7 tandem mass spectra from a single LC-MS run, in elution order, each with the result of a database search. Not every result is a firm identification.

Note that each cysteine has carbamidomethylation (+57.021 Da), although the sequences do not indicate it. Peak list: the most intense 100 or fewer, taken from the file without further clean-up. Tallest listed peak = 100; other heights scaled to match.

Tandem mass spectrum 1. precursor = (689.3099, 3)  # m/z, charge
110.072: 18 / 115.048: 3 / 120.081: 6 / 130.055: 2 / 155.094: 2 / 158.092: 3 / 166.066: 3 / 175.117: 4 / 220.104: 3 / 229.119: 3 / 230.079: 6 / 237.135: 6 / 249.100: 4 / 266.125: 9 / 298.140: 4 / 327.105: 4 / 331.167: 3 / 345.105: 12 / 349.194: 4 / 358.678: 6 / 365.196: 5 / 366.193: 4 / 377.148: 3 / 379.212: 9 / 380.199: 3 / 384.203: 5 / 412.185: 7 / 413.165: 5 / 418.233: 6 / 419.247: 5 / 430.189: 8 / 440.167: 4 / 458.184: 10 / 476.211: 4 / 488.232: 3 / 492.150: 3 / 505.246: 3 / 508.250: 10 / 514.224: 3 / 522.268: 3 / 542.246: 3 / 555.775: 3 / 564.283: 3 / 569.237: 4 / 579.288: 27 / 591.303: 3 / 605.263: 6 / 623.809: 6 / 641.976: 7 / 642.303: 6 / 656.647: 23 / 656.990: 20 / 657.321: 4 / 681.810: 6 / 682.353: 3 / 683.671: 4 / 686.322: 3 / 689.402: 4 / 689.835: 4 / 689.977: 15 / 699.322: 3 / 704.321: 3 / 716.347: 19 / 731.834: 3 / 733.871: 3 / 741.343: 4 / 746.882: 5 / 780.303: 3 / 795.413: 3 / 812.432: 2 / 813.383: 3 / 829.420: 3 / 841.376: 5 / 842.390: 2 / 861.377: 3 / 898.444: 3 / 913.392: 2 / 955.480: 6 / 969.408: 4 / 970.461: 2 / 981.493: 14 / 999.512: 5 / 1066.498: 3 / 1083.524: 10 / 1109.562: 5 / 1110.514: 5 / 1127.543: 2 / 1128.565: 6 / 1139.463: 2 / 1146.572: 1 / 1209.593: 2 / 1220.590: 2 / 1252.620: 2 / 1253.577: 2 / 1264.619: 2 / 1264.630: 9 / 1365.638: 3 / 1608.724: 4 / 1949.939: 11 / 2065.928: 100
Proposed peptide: GGDDLFVHQTS(ph)IHAEGFR
Match probability: 0.75
Other possibilities: GGDDLFVHQT(ph)SIHAEGFR, 0.25
Observed mass: 2064.908 Da
Assignments, assuming the first:
- 110.072: imm. H
- 115.048: b2+
- 120.081: imm. F
- 158.092: y1-NH3+
- 175.117: y1+
- 230.079: b3+
- 345.105: b4+
- 358.678: y6++
- 365.196: VHQ internal
- 379.212: y3+
- 384.203: FVH internal
- 412.185: b8-H2O++
- 458.184: b5+
- 476.211: b9-H2O++
- 508.250: y4+
- 564.283: y10-H3PO4++
- 579.288: y5+
- 605.263: b6+
- 656.647: parent-H3PO4+++
- 681.810: y11++
- 682.353: y12-H3PO4++
- 686.322: b7-H2O+
- 699.322: y6-NH3+
- 704.321: b7+
- 716.347: y6+
- 812.432: y14-H3PO4++
- 813.383: a8+
- 829.420: y7+
- 841.376: b8+
- 898.444: y8-H3PO4+
- 999.512: y9-H3PO4+
- 1127.543: y10-H3PO4+
- 1252.620: b12-H3PO4+
- 1264.619: y11-H3PO4+
- 1608.724: y13+

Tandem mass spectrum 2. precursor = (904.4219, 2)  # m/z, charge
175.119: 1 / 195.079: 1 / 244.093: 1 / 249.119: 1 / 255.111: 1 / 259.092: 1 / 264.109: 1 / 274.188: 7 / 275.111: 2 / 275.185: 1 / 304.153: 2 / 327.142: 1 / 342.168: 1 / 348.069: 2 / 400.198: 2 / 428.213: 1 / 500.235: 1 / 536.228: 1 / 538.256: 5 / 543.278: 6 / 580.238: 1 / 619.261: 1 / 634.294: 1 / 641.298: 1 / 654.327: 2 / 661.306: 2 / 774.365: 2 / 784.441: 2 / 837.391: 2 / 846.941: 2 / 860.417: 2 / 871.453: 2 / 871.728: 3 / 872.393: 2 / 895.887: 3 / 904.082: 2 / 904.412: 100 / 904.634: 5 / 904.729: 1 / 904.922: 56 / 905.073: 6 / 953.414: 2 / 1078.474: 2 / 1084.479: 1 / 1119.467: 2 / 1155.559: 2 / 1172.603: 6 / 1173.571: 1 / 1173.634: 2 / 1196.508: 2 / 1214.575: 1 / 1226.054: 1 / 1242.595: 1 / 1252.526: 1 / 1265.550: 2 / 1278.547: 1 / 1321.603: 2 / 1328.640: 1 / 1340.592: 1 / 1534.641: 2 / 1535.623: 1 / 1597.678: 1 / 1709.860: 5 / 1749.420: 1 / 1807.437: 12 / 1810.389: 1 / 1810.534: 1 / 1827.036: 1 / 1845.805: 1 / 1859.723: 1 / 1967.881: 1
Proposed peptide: IPSNGS(ph)PGFSIQPGDVR
Match probability: 0.75
Other possibilities: IPS(ph)NGSPGFSIQPGDVR, 0.15
Observed mass: 1806.829 Da
Assignments, assuming the first:
- 175.119: y1+
- 274.188: y2+
- 538.256: b6-H3PO4+
- 543.278: y5+
- 654.327: y6-NH3+
- 661.306: y12-H2O++
- 784.441: y7+
- 871.453: y8+
- 1119.467: b11-H2O+
- 1155.559: y11-NH3+
- 1172.603: y11+
- 1265.550: b12+
- 1321.603: y12-H2O+
- 1534.641: b15+
- 1597.678: y15+

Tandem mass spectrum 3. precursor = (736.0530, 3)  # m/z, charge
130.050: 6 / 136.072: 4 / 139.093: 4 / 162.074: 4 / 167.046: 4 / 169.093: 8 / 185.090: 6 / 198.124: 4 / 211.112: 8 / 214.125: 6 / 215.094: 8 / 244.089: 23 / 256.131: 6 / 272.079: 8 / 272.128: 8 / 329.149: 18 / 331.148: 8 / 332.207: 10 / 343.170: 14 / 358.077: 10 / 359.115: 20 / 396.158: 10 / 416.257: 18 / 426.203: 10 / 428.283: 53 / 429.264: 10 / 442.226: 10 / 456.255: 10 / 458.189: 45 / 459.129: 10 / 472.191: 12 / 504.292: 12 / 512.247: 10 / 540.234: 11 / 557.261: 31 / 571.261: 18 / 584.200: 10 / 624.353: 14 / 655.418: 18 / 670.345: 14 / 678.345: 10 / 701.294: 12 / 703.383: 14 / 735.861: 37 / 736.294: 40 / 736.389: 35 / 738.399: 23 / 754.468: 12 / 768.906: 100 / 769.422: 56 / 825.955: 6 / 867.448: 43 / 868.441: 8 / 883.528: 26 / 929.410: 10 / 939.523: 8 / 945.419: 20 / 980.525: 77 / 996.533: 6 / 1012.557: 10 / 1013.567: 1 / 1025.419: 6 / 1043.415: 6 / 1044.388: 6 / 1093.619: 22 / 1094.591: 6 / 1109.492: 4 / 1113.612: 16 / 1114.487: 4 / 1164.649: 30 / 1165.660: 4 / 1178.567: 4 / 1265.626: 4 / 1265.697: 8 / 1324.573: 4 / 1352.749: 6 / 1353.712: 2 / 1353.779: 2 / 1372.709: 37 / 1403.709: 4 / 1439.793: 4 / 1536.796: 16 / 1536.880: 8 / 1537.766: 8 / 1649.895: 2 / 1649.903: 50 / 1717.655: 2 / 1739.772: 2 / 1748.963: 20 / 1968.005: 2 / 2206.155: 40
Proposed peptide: VDNEVLPSSTAILENAHGLAR
Match probability: 0.99
Matched intensity: 40%
Observed mass: 2205.137 Da
Assignments:
- 185.090: PS internal
- 329.149: b3+
- 416.257: y4+
- 458.189: b4+
- 540.234: b5-NH3+
- 557.261: b5+
- 624.353: y6+
- 670.345: b6+
- 738.399: y7+
- 768.906: y15++
- 867.448: y8+
- 939.523: y18++
- 980.525: y9+
- 996.533: y19++
- 1093.619: y10+
- 1164.649: y11+
- 1165.660: y11+ M+1
- 1265.697: y12+
- 1352.749: y13+
- 1536.796: y15+
- 1649.895: y16+
- 1748.963: y17+
- 2206.155: parent+

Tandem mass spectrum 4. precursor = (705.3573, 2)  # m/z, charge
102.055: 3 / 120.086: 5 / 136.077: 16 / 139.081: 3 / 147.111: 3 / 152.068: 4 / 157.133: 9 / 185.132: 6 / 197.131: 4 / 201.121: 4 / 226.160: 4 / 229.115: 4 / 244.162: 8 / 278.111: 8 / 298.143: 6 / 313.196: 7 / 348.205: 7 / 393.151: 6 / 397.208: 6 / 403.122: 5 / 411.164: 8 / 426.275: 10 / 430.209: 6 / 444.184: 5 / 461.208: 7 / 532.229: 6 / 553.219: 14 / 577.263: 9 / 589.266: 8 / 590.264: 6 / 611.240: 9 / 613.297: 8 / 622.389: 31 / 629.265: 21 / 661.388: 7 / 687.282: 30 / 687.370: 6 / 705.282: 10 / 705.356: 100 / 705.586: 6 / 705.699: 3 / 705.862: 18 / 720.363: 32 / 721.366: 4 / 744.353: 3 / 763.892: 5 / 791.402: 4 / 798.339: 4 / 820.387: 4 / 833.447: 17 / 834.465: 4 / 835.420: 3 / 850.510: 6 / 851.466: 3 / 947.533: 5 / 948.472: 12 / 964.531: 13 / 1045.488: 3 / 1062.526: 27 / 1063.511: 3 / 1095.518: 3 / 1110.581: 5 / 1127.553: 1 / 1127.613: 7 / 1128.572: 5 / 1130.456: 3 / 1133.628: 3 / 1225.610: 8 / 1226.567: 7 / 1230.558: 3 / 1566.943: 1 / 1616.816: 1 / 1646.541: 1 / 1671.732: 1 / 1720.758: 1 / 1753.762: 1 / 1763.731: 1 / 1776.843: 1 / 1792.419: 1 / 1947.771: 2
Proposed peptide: ALYNDLPVLS(ph)PK
Match probability: 0.99
Matched intensity: 56%
Observed mass: 1408.700 Da
Assignments:
- 136.077: imm. Y
- 147.111: y1+
- 157.133: a2+
- 185.132: b2+
- 244.162: y2+
- 278.111: YN internal
- 393.151: y3-H2O+
- 411.164: y3+
- 426.275: y4-H3PO4+
- 577.263: b5+
- 613.297: y10++
- 622.389: y6-H3PO4+
- 705.356: parent++
- 705.862: parent++ M+1
- 720.363: y6+
- 721.366: y6+ M+1
- 833.447: y7+
- 850.510: y8-H3PO4+
- 948.472: y8+
- 964.531: y9-H3PO4+
- 1045.488: y9-NH3+
- 1062.526: y9+
- 1127.613: y10-H3PO4+
- 1225.610: y10+

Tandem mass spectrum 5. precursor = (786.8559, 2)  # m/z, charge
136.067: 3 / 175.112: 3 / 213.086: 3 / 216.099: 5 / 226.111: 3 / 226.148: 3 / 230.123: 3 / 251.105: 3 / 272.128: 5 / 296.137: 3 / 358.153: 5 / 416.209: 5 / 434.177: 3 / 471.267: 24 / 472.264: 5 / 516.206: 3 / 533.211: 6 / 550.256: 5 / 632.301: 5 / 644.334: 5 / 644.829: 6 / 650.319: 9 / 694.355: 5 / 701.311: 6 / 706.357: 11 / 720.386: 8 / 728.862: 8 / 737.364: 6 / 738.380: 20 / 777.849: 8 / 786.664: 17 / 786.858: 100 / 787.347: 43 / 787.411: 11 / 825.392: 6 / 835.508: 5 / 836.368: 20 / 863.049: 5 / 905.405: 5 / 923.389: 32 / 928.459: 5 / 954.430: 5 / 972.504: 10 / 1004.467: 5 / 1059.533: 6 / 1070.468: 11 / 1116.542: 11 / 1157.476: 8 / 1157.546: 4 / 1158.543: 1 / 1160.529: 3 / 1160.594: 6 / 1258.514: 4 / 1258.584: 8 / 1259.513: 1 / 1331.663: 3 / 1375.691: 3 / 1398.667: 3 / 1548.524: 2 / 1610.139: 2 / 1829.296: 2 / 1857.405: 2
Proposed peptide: VSQTSFSPTS(ph)PQAR
Match probability: 0.80
Other possibilities: VSQTSFSPT(ph)SPQAR, 0.10
Observed mass: 1571.697 Da
Assignments, assuming the first:
- 216.099: SQ internal
- 416.209: b4+
- 471.267: y4+
- 632.301: b6-H2O+
- 644.829: y12-H3PO4++
- 650.319: b6+
- 738.380: y7-H3PO4+
- 777.849: parent-H2O++
- 786.858: parent++
- 836.368: y7+
- 905.405: y8-H2O+
- 923.389: y8+
- 972.504: y9-H3PO4+
- 1004.467: b10-H3PO4+
- 1059.533: y10-H3PO4+
- 1070.468: y9+
- 1157.476: y10+

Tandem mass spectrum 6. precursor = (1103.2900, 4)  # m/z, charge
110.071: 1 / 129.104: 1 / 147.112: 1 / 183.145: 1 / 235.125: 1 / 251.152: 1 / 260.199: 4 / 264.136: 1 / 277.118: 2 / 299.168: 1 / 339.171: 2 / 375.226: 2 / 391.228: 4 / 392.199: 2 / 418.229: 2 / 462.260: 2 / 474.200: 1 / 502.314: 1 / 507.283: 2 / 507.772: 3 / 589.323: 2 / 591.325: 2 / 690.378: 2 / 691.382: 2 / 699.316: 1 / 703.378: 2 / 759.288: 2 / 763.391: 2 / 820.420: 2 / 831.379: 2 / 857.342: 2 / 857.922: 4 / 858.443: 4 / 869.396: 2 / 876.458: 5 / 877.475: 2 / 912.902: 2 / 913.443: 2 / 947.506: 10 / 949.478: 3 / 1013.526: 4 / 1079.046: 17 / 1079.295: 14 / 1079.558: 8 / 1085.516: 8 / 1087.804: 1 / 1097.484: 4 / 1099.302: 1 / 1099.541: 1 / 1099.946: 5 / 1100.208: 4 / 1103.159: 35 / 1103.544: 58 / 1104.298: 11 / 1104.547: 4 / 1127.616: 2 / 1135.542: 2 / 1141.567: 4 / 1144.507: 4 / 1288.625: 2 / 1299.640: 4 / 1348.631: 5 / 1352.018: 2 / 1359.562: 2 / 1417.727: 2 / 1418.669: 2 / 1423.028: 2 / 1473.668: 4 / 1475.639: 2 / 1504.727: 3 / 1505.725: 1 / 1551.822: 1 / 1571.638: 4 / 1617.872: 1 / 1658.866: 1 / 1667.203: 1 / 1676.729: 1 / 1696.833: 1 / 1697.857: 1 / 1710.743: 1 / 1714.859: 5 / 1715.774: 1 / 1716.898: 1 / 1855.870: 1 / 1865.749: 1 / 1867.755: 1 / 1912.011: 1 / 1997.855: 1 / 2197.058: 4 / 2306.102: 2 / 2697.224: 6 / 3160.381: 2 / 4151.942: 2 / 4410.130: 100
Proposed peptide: NASTGETM(ox)ETPLRS(ph)PRPVPSTPPPVPISEFQHLATESDLK
Match probability: 0.35
Other possibilities: NASTGETM(ox)ET(ph)PLRSPRPVPSTPPPVPISEFQHLATESDLK, 0.30; NAS(ph)TGETM(ox)ETPLRSPRPVPSTPPPVPISEFQHLATESDLK, 0.10; NAST(ph)GETM(ox)ETPLRSPRPVPSTPPPVPISEFQHLATESDLK, 0.05
Observed mass: 4409.131 Da
Assignments, assuming the first:
- 110.071: imm. H
- 147.112: y1+
- 260.199: y2+
- 375.226: y3+
- 462.260: y4+
- 763.391: y7+
- 857.922: y15++
- 858.443: y8-H2O+
- 876.458: y8+
- 912.902: b16++
- 1013.526: y9+
- 1141.567: y10+
- 1144.507: b21-H2O++
- 1299.640: b25-H3PO4++
- 1348.631: b25++
- 1473.668: b14-H3PO4+
- 1504.727: y13+
- 1505.725: y13+ M+1
- 1571.638: b14+
- 1696.833: y15-H2O+
- 1697.857: y15-NH3+
- 1714.859: y15+
- 4410.130: parent+

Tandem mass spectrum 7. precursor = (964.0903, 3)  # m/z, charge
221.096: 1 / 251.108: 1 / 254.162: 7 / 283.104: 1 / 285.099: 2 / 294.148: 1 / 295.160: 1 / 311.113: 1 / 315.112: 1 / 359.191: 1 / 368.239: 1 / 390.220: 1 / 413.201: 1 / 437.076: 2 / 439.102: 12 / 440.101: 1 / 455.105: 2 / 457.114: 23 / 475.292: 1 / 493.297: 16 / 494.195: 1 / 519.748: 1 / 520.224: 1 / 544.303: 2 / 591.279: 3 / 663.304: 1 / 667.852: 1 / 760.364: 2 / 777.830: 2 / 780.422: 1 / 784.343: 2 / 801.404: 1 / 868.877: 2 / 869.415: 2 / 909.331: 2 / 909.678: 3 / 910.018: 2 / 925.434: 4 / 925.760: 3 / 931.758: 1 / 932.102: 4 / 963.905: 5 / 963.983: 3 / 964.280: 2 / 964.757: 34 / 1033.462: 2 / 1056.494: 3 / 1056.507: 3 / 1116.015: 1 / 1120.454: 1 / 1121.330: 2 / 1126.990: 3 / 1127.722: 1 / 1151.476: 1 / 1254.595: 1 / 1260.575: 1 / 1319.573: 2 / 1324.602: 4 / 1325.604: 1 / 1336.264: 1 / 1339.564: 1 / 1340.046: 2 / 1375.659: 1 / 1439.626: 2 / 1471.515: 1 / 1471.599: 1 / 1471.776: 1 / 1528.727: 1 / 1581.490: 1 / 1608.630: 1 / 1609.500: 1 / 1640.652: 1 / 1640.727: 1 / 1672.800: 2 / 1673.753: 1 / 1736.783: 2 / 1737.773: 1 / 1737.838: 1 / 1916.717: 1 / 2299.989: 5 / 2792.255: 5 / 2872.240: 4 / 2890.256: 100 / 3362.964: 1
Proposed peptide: RPRT(ph)PPSTT(ph)PTVDYQSADSEHLM(ox)K
Match probability: 0.55
Other possibilities: RPRT(ph)PPS(ph)TTPTVDYQSADSEHLM(ox)K, 0.20; RPRT(ph)PPST(ph)TPTVDYQSADSEHLM(ox)K, 0.10
Observed mass: 2889.249 Da
Assignments, assuming the first:
- 254.162: b2+
- 294.148: y2+
- 493.297: b4-H3PO4+
- 544.303: y4+
- 591.279: b4+
- 760.364: y6+
- 868.877: y15++
- 1033.462: y9+
- 1056.494: b9-H3PO4+
- 1254.595: b11-H3PO4+
- 1324.602: y11+
- 1325.604: y11+ M+1
- 1439.626: y12+
- 1736.783: y15+
- 1737.773: y15+ M+1
- 2299.989: y20+
- 2890.256: parent+

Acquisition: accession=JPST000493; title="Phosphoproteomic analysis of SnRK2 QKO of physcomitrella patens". The study looks for phosphoproteins that act downstream of SnRK2 protein kinases in abscisic acid (ABA) signalling in the moss Physcomitrella patens. Phosphoproteomes of a SnRK2 quadruple knockout mutant were measured by label-free LC-MS/MS, presumably alongside wild type. Recorded for this sample: organism: Physcomitrella patens. Protease used: trypsin. Instrument | TripleTOF 5600.